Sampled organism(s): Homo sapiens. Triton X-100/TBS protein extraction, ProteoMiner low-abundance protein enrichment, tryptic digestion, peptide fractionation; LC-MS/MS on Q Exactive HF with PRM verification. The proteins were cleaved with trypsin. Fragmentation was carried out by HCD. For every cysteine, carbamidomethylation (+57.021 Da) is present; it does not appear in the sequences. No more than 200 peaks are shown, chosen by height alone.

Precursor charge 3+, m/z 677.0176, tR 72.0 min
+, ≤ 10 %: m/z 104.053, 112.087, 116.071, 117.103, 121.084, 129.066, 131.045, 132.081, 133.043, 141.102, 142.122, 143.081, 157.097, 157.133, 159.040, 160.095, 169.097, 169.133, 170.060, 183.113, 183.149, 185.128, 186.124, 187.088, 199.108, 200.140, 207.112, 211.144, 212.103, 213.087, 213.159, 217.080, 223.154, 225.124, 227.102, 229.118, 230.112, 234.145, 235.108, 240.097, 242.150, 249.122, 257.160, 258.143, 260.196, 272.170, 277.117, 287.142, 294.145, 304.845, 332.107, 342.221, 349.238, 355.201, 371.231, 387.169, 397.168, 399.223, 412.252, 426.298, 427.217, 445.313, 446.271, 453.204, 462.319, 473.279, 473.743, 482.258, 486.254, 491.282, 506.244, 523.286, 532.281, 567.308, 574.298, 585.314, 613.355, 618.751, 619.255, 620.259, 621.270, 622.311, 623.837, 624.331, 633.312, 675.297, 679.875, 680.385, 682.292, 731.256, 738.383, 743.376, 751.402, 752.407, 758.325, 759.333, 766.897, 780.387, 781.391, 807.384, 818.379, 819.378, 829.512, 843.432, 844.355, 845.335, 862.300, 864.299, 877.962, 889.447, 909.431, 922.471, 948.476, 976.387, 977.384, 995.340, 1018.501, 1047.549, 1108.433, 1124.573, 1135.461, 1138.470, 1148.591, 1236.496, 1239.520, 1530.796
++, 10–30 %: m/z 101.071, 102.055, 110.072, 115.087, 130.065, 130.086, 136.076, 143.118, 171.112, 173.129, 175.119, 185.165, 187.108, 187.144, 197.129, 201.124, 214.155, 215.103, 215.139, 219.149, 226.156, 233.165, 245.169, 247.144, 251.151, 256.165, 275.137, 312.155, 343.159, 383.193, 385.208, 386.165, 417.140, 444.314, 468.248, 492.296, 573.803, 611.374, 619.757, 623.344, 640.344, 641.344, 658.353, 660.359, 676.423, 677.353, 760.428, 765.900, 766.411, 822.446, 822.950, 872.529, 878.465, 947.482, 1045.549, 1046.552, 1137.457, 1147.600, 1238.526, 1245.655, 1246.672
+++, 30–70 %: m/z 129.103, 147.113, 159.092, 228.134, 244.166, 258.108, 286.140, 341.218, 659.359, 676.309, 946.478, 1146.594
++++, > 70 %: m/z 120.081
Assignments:
* 147.113 = y1
* 234.145 = y2
* 760.428 = y6
* 889.447 = y7
* 946.478 = y8
* 473.743 = y8^2
* 1045.549 = y9
* 523.286 = y9^2
* 1146.594 = y10
* 573.803 = y10^2
* 1245.655 = y11
* 623.344 = y11^2
* 679.875 = y12^2
* 1530.796 = y14
* 765.900 = y14^2
* 822.446 = y15^2
* 159.040 = b1
* 258.108 = b2
* 386.165 = b3
* 129.103 = y1-18
* 130.086 = y1-17
* 743.376 = y6-17
* 877.962 = y16-17^2
* 240.097 = b2-18
* 131.045 = a1
* 230.112 = a2
* 258.143 = TVG internal
* 286.140 = IGD internal
* 341.218 = VQI internal
* 385.208 = GDIV internal
* 399.223 = IGDI internal
* 101.071 = imm(Q)
* 102.055 = imm(E)
* 112.087 = imm(R-17)
* 133.043 = imm(C(cam))
* 287.142 = IGD internal+i
* 342.221 = VQI internal+i
* 387.169 = b3+i
* 822.950 = y15^2+i
* 878.465 = y16-17^2+i
* 947.482 = y8+i
* 1046.552 = y9+i
* 1047.549 = y9+2i
* 1147.600 = y10+i
Best candidate: (carb)-DVQIGDIVTVGECRPLSK
Confidence: 0.99
Mass error: -0.0 ppm | Bond coverage: 13 of 17 | Neutral mass: 2028.031 Da